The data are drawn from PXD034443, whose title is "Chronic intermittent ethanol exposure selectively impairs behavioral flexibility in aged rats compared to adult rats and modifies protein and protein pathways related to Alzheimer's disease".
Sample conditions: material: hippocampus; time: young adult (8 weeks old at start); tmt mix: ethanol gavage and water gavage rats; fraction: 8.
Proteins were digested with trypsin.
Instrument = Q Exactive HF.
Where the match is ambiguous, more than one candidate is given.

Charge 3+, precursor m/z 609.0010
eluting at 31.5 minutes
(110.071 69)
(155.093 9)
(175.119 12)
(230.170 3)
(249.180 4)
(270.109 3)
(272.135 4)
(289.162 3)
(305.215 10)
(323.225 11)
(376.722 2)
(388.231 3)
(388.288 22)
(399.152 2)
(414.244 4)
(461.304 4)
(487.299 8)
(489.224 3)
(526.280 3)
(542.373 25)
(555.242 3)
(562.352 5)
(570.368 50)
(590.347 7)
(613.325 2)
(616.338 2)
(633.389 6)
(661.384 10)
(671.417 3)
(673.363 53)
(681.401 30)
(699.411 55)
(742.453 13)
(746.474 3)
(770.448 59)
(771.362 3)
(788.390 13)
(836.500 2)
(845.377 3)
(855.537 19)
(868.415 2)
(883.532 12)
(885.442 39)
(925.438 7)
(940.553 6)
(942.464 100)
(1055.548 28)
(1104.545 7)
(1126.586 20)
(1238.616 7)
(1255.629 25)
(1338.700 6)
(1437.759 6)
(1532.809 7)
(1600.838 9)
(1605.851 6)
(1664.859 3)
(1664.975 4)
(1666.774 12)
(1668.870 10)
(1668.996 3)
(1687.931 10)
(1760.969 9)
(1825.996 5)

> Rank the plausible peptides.
HK(tmtpro)EAIGPDGEVVNR
Probability correct: 99%

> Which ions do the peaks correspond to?
H immonium: 110.071
y1: 175.119
internal GPD: 270.109
y2-NH3: 272.135
y2: 289.162
cleaved tag: 305.215
b4-H2O 2+: 376.722
y3: 388.231
internal PDGE: 399.152
y4: 487.299
a2: 542.373
internal K(tmtpro)E: 562.352
b2: 570.368
y5: 616.338
internal K(tmtpro)EA: 633.389
a3: 671.417
y6: 673.363
b3-H2O: 681.401
b3: 699.411
a4: 742.453
internal K(tmtpro)EAI: 746.474
b4: 770.448
y7-NH3: 771.362
y7: 788.390
a5: 855.537
y8-NH3: 868.415
b5: 883.532
y8: 885.442
y9-NH3: 925.438
b6: 940.553
y9: 942.464
y10: 1055.548
y11: 1126.586
y12: 1255.629
b10: 1338.700
b11: 1437.759
y13: 1687.931

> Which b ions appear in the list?
b2, b3, b4, b5, b6, b10 and b11.

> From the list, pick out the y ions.
y1, y2, y3, y4, y5, y6, y7, y8, y9, y10, y11, y12 and y13.

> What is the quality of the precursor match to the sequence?
The calculated m/z comes out at 609.0011, for an error of -0.2 ppm.

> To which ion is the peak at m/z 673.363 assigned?
m/z 673.363 corresponds to y6, i.e. the last 6 residues (GEVVNR), charge 1+.